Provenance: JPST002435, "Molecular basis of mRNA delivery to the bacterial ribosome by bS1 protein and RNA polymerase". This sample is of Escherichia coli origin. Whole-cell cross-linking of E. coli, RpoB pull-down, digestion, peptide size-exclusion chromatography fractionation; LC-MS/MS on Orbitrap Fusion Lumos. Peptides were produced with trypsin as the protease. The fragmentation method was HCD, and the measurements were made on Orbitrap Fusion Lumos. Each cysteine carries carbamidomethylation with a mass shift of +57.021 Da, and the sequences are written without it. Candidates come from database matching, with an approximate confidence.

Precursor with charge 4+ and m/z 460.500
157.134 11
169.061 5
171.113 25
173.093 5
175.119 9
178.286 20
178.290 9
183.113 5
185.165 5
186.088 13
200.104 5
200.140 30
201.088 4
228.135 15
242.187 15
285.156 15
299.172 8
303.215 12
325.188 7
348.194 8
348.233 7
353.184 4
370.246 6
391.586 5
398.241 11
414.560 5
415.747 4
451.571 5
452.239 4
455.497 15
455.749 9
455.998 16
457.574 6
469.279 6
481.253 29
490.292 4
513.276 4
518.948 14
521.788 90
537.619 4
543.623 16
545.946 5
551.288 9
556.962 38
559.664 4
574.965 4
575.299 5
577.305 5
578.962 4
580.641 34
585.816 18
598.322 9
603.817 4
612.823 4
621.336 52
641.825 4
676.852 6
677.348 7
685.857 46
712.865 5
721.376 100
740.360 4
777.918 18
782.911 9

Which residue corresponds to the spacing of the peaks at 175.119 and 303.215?
The gap equals 128.096 and corresponds to lysine (K), which has a residue mass of 128.095.

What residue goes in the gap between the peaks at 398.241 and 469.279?
The separation is 71.038, consistent with alanine (A) at residue mass 71.037.

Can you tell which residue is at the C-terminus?
Arginine [R].

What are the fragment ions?
y1+ at 175.12, y2+ at 303.22, y6++ at 415.75, y8++ at 521.79, y8+++ at 348.19, y9++ at 585.82, y10++ at 621.34, y10+++ at 414.56, y11++ at 685.86, y11+++ at 457.57, y12++ at 721.38, y12+++ at 481.25, y13++ at 777.92, y13+++ at 518.95, y14+++ at 556.96, y15+++ at 580.64, b2+ at 171.11, b3+ at 285.16, b4+ at 398.24, b5+ at 469.28, b6+ at 598.32, y8-NH3++ at 513.28, y9-NH3++ at 577.31, y10-NH3++ at 612.82, y11-H2O++ at 676.85, y11-NH3++ at 677.35, y12-NH3++ at 712.87, a4+ at 370.25, p-H2O++++ at 456.00, int(AE-CO) at 173.09, int(AN) at 186.09, int(AQ) at 200.10, int(NL-CO) at 200.14, int(AE) at 201.09, int(NL) at 228.14, int(ANL) at 299.17, int(PDREIE) at 740.36

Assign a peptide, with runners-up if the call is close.
VANLAEAQPDREIEKR
Probability correct: 0.99

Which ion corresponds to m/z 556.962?
At m/z 556.962 the ion is y14+++, which denotes the last 14 residues (NLAEAQPDREIEKR), charge 3+.

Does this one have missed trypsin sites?
Missed cleavage count: 2; located after R11 and K15.